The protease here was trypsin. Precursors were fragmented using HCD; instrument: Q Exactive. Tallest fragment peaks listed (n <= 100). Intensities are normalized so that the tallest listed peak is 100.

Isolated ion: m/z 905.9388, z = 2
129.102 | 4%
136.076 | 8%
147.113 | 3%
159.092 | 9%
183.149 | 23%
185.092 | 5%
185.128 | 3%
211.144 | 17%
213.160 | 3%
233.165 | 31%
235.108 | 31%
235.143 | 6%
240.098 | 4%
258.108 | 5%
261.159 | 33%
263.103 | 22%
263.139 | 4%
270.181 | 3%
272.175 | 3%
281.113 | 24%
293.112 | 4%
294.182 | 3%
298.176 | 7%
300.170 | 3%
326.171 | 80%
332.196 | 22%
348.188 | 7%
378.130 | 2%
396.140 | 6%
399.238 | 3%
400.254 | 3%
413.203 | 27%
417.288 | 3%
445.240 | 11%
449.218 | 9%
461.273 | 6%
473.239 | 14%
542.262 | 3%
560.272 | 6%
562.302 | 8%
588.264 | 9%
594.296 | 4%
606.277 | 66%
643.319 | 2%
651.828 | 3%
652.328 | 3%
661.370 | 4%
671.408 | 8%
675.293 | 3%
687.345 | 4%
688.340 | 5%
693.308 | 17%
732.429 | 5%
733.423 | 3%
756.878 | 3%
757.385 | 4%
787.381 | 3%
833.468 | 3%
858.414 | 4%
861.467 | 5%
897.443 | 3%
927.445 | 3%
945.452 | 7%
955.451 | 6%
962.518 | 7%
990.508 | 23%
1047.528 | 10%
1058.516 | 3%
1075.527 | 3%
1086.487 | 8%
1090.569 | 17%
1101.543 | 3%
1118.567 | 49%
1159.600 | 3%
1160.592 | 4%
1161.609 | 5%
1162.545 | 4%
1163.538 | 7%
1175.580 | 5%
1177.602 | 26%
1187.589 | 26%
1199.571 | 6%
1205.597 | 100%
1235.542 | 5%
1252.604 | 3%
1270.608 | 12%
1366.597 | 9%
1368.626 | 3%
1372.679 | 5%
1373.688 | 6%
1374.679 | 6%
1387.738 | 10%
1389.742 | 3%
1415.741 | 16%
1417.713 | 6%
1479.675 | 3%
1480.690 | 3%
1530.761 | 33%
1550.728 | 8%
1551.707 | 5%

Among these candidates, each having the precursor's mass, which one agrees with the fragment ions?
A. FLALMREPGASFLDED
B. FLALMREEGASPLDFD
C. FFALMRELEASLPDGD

Final answer: B, FLALMREEGASPLDFD. Series b and y, matched ions: 8 for A, 18 for B and 0 for C.

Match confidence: 0.99
Annotated peaks: 183.149 -> int. PL-CO, 185.092 -> int. SP, 185.128 -> int. LA, 211.144 -> int. PL, 233.165 -> a2, 240.098 -> int. EGA-H2O, 258.108 -> int. EGA, 261.159 -> b2, 263.103 -> y2-H2O, 281.113 -> y2, 298.176 -> int. SPL, 326.171 -> int. PLD, 332.196 -> b3, 378.130 -> y3-H2O, 396.140 -> y3, 413.203 -> int. SPLD, 473.239 -> int. PLDF, 588.264 -> y5-H2O, 594.296 -> b11-H2O²⁺, 606.277 -> y5, 643.319 -> b12-NH3²⁺, 651.828 -> b12²⁺, 652.328 -> b12²⁺+i, 675.293 -> y6-H2O, 693.308 -> y6, 732.429 -> b6, 756.878 -> b14-H2O²⁺, 757.385 -> b14-H2O²⁺+i, 833.468 -> a7, 861.467 -> b7, 962.518 -> a8, 990.508 -> b8, 1047.528 -> b9, 1090.569 -> a10, 1101.543 -> b10-NH3, 1118.567 -> b10, 1177.602 -> a11, 1187.589 -> b11-H2O, 1205.597 -> b11, 1366.597 -> y12, 1387.738 -> a13, 1415.741 -> b13, 1479.675 -> y13, 1480.690 -> y13+i, 1530.761 -> b14, 1550.728 -> y14